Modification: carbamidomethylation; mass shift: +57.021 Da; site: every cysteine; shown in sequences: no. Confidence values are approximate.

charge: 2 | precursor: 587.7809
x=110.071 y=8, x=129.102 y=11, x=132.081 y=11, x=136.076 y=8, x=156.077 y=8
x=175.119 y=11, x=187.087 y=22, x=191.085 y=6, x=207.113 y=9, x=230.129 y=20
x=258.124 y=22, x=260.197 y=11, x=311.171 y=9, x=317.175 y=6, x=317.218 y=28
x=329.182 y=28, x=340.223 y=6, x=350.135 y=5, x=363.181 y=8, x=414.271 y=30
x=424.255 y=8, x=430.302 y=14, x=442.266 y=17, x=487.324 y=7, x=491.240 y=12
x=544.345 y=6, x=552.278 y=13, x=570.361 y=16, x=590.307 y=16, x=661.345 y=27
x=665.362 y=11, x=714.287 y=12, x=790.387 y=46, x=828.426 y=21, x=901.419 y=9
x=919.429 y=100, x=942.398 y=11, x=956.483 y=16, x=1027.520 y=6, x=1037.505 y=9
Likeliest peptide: M[Oxidation]AQYIFTER, 90%
Error: -1.4 ppm
Explained intensity: 14%
Bond coverage: 6 of 8
Residues whose order the peaks leave open: F6-E8
Explained peaks: 136.076: imm Y, 175.119: y1, 191.085: a2, 552.278: y4, 665.362: y5, 828.426: y6, 956.483: y7, 1027.520: y8
Probable co-eluting peptide: AWEEAVQGMR/2 at m/z 588.78, with 258.124: b2, 363.181: y3, 491.240: y4, 590.307: y5, 661.345: y6, 790.387: y7, 919.429: y8

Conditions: The protease here was trypsin. The mass spectrometer used for acquisition was Orbitrap Exploris 480.